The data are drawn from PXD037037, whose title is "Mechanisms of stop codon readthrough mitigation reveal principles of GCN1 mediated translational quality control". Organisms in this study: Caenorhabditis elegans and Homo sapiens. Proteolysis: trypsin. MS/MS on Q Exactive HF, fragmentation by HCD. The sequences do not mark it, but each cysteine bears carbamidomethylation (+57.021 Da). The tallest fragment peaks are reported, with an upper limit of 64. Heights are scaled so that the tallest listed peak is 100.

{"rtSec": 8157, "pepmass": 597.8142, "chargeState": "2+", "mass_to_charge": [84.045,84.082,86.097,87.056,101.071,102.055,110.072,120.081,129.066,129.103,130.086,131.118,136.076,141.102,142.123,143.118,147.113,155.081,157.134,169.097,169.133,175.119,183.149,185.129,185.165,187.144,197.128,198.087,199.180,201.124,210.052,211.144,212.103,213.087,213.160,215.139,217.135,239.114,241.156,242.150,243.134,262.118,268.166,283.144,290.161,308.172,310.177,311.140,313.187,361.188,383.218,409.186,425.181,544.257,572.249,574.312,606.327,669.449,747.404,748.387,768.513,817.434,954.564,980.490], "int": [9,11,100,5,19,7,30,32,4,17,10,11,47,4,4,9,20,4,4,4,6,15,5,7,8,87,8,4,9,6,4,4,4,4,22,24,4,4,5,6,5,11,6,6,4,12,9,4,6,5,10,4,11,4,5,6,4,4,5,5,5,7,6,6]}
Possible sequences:
#1 TLYFNFVYK (98%)
Theoretical neutral mass: 1193.6121 Da
Mass error: +1.5 ppm
Matched intensity: 57%
Source protein: Ceramide kinase 1 (cerk-1, Q9TZI1)
Location: 117-125
Organism: Caenorhabditis elegans
Residues the ladder does not order: T1-L2, Y3-V7
Marked peaks:
86.097,Imm-L/I
187.144,a2
136.076,Imm-Y
120.081,Imm-F
215.139,b2
147.113,y1
129.103,y1-H2O
262.118,FN internal
84.082,Imm-K-NH3
425.181,YFN internal
130.086,y1-NH3
310.177,y2
197.128,b2-H2O
980.490,y7
283.144,YF-CO internal
572.249,YFNF internal
361.188,NFV internal
87.056,Imm-N
409.186,FNF internal
311.140,YF internal